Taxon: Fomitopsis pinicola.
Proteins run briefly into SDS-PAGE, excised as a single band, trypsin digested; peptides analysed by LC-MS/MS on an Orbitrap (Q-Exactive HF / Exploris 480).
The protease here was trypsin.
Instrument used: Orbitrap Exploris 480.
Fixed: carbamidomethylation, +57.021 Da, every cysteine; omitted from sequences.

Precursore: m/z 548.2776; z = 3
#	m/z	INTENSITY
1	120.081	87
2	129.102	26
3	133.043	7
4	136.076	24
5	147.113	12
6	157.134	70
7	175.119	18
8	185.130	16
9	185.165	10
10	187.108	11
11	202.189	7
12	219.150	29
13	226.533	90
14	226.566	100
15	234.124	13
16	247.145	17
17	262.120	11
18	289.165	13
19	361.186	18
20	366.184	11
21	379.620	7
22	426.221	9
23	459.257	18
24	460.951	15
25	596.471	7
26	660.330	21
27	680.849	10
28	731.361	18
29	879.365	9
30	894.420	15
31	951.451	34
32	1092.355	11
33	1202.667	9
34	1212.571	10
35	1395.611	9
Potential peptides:
1) AIFVNFGYAAYHGGR, probability 99%
PTMs: none | Theoretical neutral mass: 1641.8052 Da | Mass error: +3.5 ppm | Cleavages seen: 9 of 14 | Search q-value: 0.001 | Measured neutral mass: 1641.811 Da | Order taken from the database: A1-I2, F3-V4, N5-F6, A10-Y11
Peak annotations: 120.08 [imm F], 136.08 [imm Y], 157.13 [a2], 175.12 [y1], 185.13 [b2], 219.15 [internal FV-CO], 234.12 [internal NF-CO], 247.15 [internal FV], 262.12 [internal NF], 289.17 [y3], 361.19 [internal FVN], 366.18 [y7^2], 426.22 [y4], 660.33 [y6], 731.36 [y7], 894.42 [y8], 951.45 [y9], 1212.57 [y11]